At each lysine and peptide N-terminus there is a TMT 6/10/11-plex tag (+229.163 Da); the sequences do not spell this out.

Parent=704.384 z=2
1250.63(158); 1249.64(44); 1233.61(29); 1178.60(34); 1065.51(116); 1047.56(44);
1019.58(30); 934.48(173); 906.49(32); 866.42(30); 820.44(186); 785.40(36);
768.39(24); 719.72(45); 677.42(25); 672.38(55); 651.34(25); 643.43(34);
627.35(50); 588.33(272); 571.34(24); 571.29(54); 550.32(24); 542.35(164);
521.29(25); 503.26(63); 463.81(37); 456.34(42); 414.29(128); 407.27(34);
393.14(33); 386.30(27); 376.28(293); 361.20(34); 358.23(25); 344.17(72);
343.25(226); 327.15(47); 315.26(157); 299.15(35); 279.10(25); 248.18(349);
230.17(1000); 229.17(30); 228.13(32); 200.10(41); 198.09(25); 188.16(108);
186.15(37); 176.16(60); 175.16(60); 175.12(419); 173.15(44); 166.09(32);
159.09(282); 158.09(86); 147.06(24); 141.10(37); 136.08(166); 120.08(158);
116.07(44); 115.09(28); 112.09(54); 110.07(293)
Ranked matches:
1. LAQYDNLWR, probability 0.99
Chemical formula: C62[13C]4H99N16[15N]O17 | Theoretical neutral mass: 1406.7509 Da | Explained intensity: 60% | Backbone bonds with an ion: 7 of 8 | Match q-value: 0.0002 | Protein match: Mitochondrial dynamics protein MIEF1 (MIEF1, Q9NQG6) | Order not shown by the fragments: Y4-D5
Labelled peaks: immonium R-NH3 = 112.09; immonium Y = 136.08; y1-NH3 = 158.09; immonium W = 159.09; y1 = 175.12; internal-AQ = 200.10; internal-NL = 228.13; whole tag = 230.17; internal-YD = 279.10; a1 = 315.26; b1 = 343.25; y2-NH3 = 344.17; y2 = 361.20; a2 = 386.30; internal-YDN = 393.14; b2 = 414.29; b3 = 542.35; y4-NH3 = 571.29; y4 = 588.33; b5 = 820.44; y6 = 866.42; a6 = 906.49; b6 = 934.48; a7 = 1019.58; b7 = 1047.56; y8 = 1065.51

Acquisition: Sampled organism(s): Homo sapiens. Sample details: strain: HUDEP2; material: cells; mixed conditions: wild type and HBB knockout. Cleavage enzyme: trypsin. MS instrument: LTQ Orbitrap | fragmentation: HCD.